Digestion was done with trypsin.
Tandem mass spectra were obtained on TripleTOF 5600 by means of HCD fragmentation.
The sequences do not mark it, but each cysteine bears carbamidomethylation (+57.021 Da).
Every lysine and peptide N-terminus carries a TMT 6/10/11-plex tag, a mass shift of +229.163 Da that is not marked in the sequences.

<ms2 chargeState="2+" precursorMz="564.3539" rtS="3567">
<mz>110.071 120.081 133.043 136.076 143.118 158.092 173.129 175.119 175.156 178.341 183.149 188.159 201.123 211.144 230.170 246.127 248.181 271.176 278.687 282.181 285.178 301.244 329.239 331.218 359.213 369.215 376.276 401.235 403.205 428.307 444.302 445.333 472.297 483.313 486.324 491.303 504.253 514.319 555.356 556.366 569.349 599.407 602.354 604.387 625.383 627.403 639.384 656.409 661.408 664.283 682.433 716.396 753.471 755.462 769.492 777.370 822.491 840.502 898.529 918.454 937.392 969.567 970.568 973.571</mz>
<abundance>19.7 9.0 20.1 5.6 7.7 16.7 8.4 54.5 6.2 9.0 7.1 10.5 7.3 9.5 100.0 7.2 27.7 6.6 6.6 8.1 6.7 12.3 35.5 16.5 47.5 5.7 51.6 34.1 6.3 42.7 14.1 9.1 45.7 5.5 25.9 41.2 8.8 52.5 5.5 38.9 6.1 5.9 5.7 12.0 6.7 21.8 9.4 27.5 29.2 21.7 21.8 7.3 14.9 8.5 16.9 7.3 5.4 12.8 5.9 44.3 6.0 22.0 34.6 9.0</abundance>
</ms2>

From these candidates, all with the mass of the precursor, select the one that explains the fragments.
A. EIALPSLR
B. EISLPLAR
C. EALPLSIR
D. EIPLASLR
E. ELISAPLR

Candidate D. Matching the b and y ions to the spectrum gives 7 for A, 5 for B, 5 for C, 9 for D and 6 for E.

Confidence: secure
Annotation:
* 175.119 = y1 +R
* 656.409 = y6
* 769.492 = y7 +I
* 359.213 = b1 +E
* 472.297 = b2 +I
* 569.349 = b3 +P
* 682.433 = b4 +L
* 753.471 = b5 +A
* 840.502 = b6 +S
* 158.092 = y1-NH3
* 271.176 = y2-NH3
* 639.384 = y6-NH3
* 822.491 = b6-H2O
* 331.218 = a1
* 444.302 = a2
* 282.181 = int. PLA
* 369.215 = int. PLAS
* 230.170 = intact tag
Likely also present: GNLLQCICTGNGR (3+, m/z 564.62): b2 401.235, y4 403.205, y5 504.253, b3 514.319, b4 627.403, y6 664.283, b5 755.462, y7 777.370, y8 937.392